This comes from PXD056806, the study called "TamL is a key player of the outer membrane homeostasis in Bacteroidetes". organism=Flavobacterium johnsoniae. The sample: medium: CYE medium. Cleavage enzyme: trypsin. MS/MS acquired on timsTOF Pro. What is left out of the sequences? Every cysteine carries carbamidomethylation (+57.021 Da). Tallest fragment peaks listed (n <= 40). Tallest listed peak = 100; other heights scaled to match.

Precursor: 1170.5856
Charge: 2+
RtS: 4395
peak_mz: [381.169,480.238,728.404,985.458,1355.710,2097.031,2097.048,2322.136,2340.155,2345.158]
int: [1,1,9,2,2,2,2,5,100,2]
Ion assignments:
m/z 728.404: y(6)
m/z 1355.710: y(12)
m/z 2097.048: y(18)
m/z 381.169: b(3) +GWH
m/z 480.238: b(4) +V
m/z 985.458: b(8)
m/z 2340.155: prec
Leading candidate: GWHVDYINPANMTIPQTNLR - 90%
Molecular formula: C104H158N30O30S
Calculated monoisotopic mass: 2339.1481 Da
Mass error: +3.7 ppm
Intensity explained: 93%
Bonds covered: 5 of 19